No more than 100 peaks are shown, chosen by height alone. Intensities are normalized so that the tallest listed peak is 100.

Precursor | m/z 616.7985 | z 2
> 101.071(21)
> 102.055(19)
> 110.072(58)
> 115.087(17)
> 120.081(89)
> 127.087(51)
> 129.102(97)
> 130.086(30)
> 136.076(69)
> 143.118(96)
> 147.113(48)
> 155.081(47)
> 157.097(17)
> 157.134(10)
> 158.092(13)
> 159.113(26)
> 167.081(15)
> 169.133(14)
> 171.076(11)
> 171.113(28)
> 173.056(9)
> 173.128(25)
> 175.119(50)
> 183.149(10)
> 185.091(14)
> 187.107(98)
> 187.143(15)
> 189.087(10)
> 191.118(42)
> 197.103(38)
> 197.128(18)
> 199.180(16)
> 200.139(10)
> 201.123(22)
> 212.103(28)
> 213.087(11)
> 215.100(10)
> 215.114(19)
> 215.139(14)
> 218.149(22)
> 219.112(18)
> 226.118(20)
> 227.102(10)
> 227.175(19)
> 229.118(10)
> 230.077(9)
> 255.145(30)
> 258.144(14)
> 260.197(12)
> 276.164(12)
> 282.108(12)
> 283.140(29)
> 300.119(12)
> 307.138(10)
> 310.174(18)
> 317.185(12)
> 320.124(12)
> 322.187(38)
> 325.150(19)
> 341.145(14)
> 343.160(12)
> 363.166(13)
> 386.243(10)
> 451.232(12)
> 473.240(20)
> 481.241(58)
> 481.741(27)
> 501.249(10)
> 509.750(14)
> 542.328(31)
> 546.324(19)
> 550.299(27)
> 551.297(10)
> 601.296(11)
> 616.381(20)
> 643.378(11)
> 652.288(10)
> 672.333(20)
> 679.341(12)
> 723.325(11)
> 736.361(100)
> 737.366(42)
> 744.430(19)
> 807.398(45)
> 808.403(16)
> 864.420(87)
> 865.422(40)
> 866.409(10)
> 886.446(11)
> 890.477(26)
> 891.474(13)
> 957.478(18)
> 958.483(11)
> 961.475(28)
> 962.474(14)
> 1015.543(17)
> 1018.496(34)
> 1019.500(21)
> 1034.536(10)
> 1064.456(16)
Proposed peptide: DVGPGAGEVEFR (confidence 0.99)
PTMs: none
Molecular formula: C53H81N15O19
Calculated monoisotopic mass: 1231.5833 Da
Backbone bonds with an ion: 10 of 11
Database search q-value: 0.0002
Cleavage: one end was not made by the enzyme
Stretches of unproven order: D1-V2
Explained peaks: y(1) +R = 175.12, y(2) +F = 322.19, y(3) +E = 451.23, y(4) +V = 550.30, y(5) +E = 679.34, y(6) +G = 736.36, y(7) +A = 807.40, y(8) +G = 864.42, y(9) +P = 961.48, y(9)++ = 481.24, y(10) +G = 1018.50, y(10)++ = 509.75, b(2) +DV = 215.10, y(1)-NH3 = 158.09, a(2) = 187.11, internal-GPG = 212.10, internal-PGA = 226.12, internal-GPGA = 283.14, Imm-E = 102.06, Imm-F = 120.08, y(9)++ M+1 = 481.74, y(4) M+1 = 551.30, y(6) M+1 = 737.37, y(7) M+1 = 808.40, y(8) M+1 = 865.42, y(9) M+1 = 962.47, y(10) M+1 = 1019.50

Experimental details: The specimen is from Drosophila melanogaster. Proteolysis: trypsin. Instrument = Q Exactive; fragmentation = HCD.